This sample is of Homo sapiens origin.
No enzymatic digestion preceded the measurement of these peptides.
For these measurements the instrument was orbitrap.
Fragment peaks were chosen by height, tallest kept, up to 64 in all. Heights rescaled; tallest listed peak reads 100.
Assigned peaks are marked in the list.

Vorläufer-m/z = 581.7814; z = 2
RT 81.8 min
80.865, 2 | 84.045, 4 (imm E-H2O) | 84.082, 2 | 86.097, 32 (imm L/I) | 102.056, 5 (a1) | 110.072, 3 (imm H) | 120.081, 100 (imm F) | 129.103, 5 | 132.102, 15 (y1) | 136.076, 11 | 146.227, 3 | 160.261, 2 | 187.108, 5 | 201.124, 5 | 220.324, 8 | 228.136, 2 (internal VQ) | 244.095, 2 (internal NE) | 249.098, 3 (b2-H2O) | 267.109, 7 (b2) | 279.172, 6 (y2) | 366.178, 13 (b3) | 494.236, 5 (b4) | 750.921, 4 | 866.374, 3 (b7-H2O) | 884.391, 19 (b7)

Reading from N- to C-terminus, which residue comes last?
Leucine or isoleucine, written L/I.

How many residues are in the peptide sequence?
9 residues.

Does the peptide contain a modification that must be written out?
No, none to report.

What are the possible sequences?
- EHVQFNEFL: high, 99%

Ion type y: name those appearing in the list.
y1 and y2.